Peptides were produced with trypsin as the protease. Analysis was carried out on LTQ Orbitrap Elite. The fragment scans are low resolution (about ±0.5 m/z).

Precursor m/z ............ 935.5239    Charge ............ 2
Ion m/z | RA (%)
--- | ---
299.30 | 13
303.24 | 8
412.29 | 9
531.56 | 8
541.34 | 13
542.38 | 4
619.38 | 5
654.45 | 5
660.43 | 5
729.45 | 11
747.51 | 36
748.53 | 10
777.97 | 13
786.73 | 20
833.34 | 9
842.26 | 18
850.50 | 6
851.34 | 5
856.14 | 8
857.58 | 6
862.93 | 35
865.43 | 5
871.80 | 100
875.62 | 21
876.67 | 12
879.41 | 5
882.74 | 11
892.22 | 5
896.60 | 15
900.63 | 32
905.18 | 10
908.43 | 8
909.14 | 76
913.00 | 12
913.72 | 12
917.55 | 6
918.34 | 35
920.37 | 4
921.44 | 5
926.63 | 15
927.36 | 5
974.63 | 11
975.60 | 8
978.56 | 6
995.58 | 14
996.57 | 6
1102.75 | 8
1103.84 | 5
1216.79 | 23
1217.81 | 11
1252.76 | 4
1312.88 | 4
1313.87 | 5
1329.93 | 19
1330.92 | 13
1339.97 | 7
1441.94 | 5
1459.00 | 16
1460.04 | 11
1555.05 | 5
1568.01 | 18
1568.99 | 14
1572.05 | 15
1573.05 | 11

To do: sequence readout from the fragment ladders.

Given a precursor m/z of 935.5239 and a charge of 2+, the neutral mass equals 1869.033 Da.

y ladder (C-terminus first), start = water + proton (19.018):
y2 303.24: +284.22 = a gap that could be F + H, or H + M(+15.99), or K/Q + R
y4 531.56: +228.32 = a gap that could be D + L/I, or E + V, or M + P, or N + N
y5 660.43: +128.87 = E
y6 747.51: +87.08 = S
y7 875.62: +128.11 = K/Q
y8 974.63: +99.01 = V
y9 1102.75: +128.12 = K/Q
y10 1216.79: +114.04 = N
y11 1329.93: +113.14 = L/I
y12 1459.00: +129.07 = E
y13 1572.05: +113.05 = L/I
Delta (MH+ - last y): 297.99 = an unresolved gap

Reading the b ions from the N-terminus, with a proton (1.007) as the start:
b(n) 299.30: +298.29 = an unresolved gap
b(n) 412.29: +112.99 = L/I
b(n) 541.34: +129.05 = E
b(n) 654.45: +113.11 = L/I
b(n) 896.60: +242.15 = a gap that could be E + L/I, or K/Q + N
b(n) 995.58: +98.98 = V
b(n) 1339.97: +344.39 = an unresolved gap
b(n) 1568.01: +228.04 = a gap that could be D + L/I, or E + V, or M + P, or N + N
Delta mass, final b ion to full peptide (MH+ minus water): 284.02 = a gap that could be F + H, or H + M(+15.99), or K/Q + R

Putting the steps together: [gap 298.29]LELN(K/Q)V(K/Q)SE[gap 228.04][gap 284.22]. This is not a full sequence. L = Leu or Ile.

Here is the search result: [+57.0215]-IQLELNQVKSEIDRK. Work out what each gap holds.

- [+57.0215]-IQ: calculated 298.164, observed 298.29
- ID: calculated 228.111, observed 228.04
- RK: calculated 284.196, observed 284.22
The whole peptide comes to 1869.032 Da, against 1869.033 measured.

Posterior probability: 85%
Assigned peaks:
  299.30 b2
  303.24 y2
  412.29 b3
  531.56 y4
  541.34 b4
  542.38 b4 isotope
  654.45 b5
  660.43 y5
  729.45 y6-H2O
  747.51 y6
  748.53 y6 isotope
  786.73 y13++
  850.50 y14++
  857.58 y7-H2O
  862.93 b14++
  875.62 y7
  876.67 y7 isotope
  879.41 b7-NH3
  896.60 b7
  926.63 precursor-H2O++
  974.63 y8
  975.60 y8 isotope
  978.56 b8-NH3
  995.58 b8
  996.57 b8 isotope
  1102.75 y9
  1103.84 y9 isotope
  1216.79 y10
  1217.81 y10 isotope
  1312.88 y11-NH3
  1329.93 y11
  1330.92 y11 isotope
  1339.97 b11
  1441.94 y12-NH3
  1459.00 y12
  1460.04 y12 isotope
  1555.05 y13-NH3
  1568.01 b13
  1568.99 b13 isotope
  1572.05 y13
  1573.05 y13 isotope